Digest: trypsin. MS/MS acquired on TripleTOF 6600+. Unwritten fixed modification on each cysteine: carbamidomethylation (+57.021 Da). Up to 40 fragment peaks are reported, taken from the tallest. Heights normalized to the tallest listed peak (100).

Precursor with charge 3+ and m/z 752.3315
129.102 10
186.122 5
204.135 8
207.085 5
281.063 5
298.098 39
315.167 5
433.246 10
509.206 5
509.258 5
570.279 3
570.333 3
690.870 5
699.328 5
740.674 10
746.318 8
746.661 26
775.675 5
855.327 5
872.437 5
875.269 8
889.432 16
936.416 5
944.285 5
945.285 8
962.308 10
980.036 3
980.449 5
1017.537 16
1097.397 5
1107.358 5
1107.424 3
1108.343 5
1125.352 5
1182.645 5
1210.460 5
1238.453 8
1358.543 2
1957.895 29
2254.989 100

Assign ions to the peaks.
y_2 +GK at 204.135 | y_4 +TQ at 433.246 | y_8 at 889.432 | y_9 +K at 1017.537 | y_12++ +SYL at 690.870 | y_17 at 1957.895 | b_2 +CH at 298.098 | b_7 at 875.269 | b_8 +S at 962.308 | b_9 +Y at 1125.352 | b_10 +L at 1238.453 | b_14++ at 855.327 | y_1-H2O at 129.102 | y_2-H2O at 186.122 | y_3-NH3 at 315.167 | b_8-H2O at 944.285 | b_8-NH3 at 945.285 | b_9-H2O at 1107.358 | b_9-NH3 at 1108.343 | a_10 at 1210.460 | precursor-H2O+++ at 746.318 | precursor-NH3+++ at 746.661 | precursor at 2254.989

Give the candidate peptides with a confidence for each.
1. CHSCSNESYLKDNNITQGK (0.99)

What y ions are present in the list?
y2, y4, y8, y9, y12 and y17.